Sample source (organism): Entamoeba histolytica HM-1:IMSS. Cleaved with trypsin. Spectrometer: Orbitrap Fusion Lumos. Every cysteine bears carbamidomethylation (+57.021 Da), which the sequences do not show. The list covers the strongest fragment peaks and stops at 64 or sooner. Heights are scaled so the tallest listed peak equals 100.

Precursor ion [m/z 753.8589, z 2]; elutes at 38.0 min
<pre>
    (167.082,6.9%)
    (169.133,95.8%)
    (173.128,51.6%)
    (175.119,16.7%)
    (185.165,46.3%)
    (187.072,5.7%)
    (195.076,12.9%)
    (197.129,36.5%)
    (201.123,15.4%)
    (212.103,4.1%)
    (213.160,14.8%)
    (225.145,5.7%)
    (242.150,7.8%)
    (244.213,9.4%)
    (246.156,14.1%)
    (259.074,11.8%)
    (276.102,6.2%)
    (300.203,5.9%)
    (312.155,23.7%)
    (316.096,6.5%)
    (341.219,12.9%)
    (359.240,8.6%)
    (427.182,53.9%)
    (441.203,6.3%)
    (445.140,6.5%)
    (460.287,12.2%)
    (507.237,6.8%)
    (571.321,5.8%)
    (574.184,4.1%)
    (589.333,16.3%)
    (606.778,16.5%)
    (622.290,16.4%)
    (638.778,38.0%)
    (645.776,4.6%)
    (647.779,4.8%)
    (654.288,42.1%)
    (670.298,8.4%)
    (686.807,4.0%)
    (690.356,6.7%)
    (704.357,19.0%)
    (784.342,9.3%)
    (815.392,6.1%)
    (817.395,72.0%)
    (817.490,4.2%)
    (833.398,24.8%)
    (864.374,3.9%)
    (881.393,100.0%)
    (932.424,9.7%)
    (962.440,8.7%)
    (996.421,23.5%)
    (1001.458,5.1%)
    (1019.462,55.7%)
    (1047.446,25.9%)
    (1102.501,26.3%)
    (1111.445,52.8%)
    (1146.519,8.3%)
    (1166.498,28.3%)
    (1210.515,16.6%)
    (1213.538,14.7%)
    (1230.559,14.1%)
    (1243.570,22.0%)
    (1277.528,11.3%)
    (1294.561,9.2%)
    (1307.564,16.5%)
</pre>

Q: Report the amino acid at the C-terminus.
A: That is arginine (R).

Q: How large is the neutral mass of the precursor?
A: With 1.00728 as the proton mass, (m/z − 1.00728) × 2 = 1505.703 Da.

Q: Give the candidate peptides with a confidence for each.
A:
1) VIQM(ox)GEEDETLAR (high)

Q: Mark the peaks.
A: y1 175.119; y2 246.156; y3 359.240; y4 460.287; y5 589.333; y6 704.357; y7 833.398; y8 962.440; y9 1019.462; y10 1166.498; y11 1294.561; y11²⁺ 647.779; b2 213.160; b3 341.219; y5-H2O 571.321; y7-H2O 815.392; y9-H2O 1001.458; y10-CH4SO 1102.501; y11-CH4SO 1230.559; y11-NH3 1277.528; y11-H2O²⁺ 638.778; a2 185.165
Further peaks fit a co-eluting peptide: TVPVDDPNYNM(ox)AR (2+), giving b2 201.123; y4 507.237; y5 670.298; y6 784.342; y7 881.393; y8 996.421; y9 1111.445; y10 1210.515; y11 1307.564